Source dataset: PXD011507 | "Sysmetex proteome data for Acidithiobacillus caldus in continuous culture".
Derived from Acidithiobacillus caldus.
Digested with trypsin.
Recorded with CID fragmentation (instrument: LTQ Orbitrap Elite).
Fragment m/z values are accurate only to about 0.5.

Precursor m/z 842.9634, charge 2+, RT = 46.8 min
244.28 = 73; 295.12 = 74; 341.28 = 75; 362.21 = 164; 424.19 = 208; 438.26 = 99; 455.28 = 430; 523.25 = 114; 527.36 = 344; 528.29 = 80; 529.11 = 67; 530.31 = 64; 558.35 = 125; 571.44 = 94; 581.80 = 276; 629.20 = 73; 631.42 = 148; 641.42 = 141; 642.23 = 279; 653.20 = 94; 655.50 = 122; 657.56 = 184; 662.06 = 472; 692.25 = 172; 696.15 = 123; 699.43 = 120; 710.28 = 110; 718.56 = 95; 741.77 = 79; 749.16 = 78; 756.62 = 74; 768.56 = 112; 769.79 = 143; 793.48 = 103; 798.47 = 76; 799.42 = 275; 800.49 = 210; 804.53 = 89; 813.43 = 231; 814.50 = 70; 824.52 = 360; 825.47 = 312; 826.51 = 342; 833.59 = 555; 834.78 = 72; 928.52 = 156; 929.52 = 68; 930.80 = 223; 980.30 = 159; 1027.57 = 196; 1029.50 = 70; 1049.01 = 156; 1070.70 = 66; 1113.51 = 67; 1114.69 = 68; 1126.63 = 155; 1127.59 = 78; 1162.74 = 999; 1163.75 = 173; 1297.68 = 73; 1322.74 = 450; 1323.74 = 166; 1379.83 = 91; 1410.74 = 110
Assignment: YMEVPGHVAEAIIKK (prob. 0.98)
Mods: none; Calculated monoisotopic mass: 1683.9018 Da; Mass error: +6.2 ppm; Intensity explained: 26%; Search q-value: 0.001; Protein's organism: Acidithiobacillus caldus; Neutral mass: 1683.912 Da; Stretches of unproven order: Y1-M2, P5-E10, A11-I12
Identified fragments: 295.12 -> b2 | 424.19 -> b3 | 523.25 -> b4 | 581.80 -> y11++ | 631.42 -> y12++ | 696.15 -> y13++ | 833.59 -> precursor-H2O++ | 1113.51 -> b10 | 1162.74 -> y11 | 1163.75 -> y11 isotope | 1297.68 -> b12 | 1410.74 -> b13